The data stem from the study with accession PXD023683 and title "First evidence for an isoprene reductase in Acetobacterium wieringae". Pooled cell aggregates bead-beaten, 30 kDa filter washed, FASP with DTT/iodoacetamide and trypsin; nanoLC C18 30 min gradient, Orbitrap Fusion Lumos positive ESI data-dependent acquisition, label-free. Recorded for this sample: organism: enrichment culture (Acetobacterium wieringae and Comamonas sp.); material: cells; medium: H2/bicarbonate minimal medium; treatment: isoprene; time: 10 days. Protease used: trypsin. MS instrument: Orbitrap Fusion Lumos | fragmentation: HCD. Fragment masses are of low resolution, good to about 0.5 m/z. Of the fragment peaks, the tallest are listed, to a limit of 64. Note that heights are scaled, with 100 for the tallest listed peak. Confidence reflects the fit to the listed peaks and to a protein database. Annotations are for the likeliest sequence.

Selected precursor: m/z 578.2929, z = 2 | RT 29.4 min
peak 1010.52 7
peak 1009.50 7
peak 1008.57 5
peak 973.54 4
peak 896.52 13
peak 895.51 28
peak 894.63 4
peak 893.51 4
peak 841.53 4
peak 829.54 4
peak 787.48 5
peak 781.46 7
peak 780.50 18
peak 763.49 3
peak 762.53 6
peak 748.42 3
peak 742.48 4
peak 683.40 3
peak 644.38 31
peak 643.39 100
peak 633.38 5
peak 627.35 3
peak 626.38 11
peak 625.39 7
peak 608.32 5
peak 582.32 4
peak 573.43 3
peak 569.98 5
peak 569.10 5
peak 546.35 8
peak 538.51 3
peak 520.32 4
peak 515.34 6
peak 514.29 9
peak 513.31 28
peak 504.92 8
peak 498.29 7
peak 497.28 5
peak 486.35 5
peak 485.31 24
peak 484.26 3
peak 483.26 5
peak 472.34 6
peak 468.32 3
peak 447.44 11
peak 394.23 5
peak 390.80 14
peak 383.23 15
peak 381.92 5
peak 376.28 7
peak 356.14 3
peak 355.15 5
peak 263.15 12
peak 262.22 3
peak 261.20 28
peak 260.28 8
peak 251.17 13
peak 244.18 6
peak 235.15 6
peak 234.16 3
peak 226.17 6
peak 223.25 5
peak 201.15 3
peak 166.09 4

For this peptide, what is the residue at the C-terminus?
K, lysine.

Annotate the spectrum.
  261.20 y2
  546.35 y5
  643.39 y6
  893.51 y8
  447.44 y8^2
  1008.57 y9
  263.15 b2
  513.31 b4
  895.51 b8
  1009.50 b9
  244.18 y2-NH3
  472.34 y4-NH3
  625.39 y6-H2O
  626.38 y6-NH3
  235.15 a2
  485.31 a4
  582.32 a5
  390.80 y7^2 or b7^2
  780.50 y7 or b7
  514.29 b4 M+1
  627.35 y6-NH3 M+1
  644.38 y6 M+1
  896.52 b8 M+1

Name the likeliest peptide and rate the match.
FDIHPGLDNK [99%]

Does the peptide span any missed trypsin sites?
None were missed.